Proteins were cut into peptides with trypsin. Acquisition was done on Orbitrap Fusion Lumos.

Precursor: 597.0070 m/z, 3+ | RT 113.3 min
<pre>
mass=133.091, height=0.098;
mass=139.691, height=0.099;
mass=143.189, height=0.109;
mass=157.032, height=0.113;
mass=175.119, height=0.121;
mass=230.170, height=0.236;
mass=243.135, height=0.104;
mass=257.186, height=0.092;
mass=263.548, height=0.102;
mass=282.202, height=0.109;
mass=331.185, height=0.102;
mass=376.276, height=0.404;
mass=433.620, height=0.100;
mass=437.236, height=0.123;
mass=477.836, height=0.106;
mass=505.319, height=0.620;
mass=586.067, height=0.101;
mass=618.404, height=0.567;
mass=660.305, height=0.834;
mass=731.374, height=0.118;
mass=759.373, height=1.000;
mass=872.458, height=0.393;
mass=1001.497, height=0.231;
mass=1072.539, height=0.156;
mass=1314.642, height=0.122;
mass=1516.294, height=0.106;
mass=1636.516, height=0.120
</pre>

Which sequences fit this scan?
(tmt)-EEGDVLEAVLEK(tmt)
Estimated confidence: 0.99

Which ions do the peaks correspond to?
whole tag	230.170
int LE	243.135
y1	376.276
y2	505.319
y3	618.404
b4	660.305
a5	731.374
b5	759.373
b6	872.458
b7	1001.497
b8	1072.539

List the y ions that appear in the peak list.
y1, y2 and y3.